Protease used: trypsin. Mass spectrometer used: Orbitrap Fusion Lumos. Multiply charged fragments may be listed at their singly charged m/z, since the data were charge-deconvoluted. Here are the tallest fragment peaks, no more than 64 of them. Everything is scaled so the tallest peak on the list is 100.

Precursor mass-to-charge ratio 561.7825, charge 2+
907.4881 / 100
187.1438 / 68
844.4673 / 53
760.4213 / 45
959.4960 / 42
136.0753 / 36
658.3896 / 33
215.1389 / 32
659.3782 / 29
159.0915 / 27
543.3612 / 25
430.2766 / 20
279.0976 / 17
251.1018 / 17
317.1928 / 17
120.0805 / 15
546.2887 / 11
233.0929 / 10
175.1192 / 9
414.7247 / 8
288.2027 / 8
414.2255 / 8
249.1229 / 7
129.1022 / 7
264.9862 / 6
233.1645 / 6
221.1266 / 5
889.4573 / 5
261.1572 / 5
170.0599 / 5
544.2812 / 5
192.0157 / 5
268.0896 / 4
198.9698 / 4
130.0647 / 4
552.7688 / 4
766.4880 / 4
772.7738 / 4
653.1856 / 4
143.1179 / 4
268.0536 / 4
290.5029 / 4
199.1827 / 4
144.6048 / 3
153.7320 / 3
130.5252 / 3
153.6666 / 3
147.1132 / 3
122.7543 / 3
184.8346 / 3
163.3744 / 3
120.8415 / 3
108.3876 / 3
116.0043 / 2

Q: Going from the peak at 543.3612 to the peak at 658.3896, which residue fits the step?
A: A difference of 115.0284 is observed; it matches aspartate (D), residue mass 115.0269.

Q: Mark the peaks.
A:
175.1192 y1
317.1928 y3
430.2766 y4
543.3612 y5
658.3896 y6
844.4673 y7
959.4960 y8
279.0976 b2
414.2255 y7-NH3²⁺
251.1018 a2
136.0753 immonium Y
159.0915 immonium W
414.7247 y7-NH3²⁺ iso1

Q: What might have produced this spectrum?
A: {"YDWDLLAAR": "99%"}

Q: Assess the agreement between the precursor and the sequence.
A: Calculated m/z 561.7826 implies an error of -0.1 ppm.

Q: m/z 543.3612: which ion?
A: The signal at m/z 543.3612 is annotated y5: the last 5 residues (LLAAR), charge 1+.